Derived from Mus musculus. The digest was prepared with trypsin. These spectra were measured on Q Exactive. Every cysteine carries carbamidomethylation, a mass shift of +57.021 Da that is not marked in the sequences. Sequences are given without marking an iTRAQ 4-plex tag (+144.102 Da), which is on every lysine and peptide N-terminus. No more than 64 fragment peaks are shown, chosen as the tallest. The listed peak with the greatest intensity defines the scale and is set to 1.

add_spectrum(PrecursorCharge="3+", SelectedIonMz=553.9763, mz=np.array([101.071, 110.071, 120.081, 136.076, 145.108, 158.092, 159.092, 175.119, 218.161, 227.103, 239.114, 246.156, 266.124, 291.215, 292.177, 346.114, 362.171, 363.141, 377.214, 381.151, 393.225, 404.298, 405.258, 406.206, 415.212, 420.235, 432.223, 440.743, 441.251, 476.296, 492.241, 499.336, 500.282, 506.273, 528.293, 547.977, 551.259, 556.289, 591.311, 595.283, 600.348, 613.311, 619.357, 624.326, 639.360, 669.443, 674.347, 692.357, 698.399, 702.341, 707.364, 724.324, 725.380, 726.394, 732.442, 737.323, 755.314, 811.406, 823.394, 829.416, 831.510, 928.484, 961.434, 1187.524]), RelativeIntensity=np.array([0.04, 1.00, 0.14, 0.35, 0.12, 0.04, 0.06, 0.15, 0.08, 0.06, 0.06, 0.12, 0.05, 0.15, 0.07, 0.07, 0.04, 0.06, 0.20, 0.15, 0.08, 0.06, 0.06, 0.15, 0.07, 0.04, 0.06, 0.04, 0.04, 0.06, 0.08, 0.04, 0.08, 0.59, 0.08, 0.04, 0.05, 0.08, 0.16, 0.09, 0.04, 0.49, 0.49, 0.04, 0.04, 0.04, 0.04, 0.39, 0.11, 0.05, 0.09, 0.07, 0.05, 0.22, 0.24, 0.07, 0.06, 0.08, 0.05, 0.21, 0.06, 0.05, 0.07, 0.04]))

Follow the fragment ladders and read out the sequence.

The neutral mass of the precursor (m/z 553.9763, 3+) is 1658.907 Da.

y ions in order from the C-terminus, measured from water plus a proton (19.018):
y1 175.119: +156.101 = R
y3 377.214: +202.095 = tentatively A + M, or T + T, order unknown
y4 492.241: +115.027 = D
y5 591.311: +99.070 = V
y6 692.357: +101.046 = T
y7 829.416: +137.059 = H
y8 928.484: +99.068 = V
Between the last y ion and the whole peptide (MH+): 731.43 = a stretch that the mass alone does not identify

b series from the N-terminal end, starting value H+ (1.007):
b1 292.177: +291.170 = F with the terminal +144.10
b3 506.273: +214.096 = tentatively D + V, order unknown
b4 619.357: +113.084 = L/I
b5 732.442: +113.085 = L/I
b6 831.510: +99.068 = V

Putting the steps together: F[gap 214.096]LLVHTVD[gap 202.095]R. This is not a full sequence. Mass does not tell L from I, so L stands for either.

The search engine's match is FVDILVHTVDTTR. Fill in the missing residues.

- VD: calculated 214.095, observed 214.096
- TT: calculated 202.095, observed 202.095
Whole peptide: calculated 1658.911 Da, measured 1658.907.

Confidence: 99%
Interpreted peaks: 110.071 -> immonium H, 120.081 -> immonium F, 145.108 -> whole tag, 158.092 -> y1-17, 175.119 -> y1, 239.114 -> int. HT, 292.177 -> b1, 377.214 -> y3, 406.206 -> y7-18^2, 415.212 -> y7^2, 492.241 -> y4, 506.273 -> b3, 547.977 -> precursor-18^3, 591.311 -> y5, 619.357 -> b4, 674.347 -> y6-18, 692.357 -> y6, 732.442 -> b5, 811.406 -> y7-18, 829.416 -> y7, 831.510 -> b6, 928.484 -> y8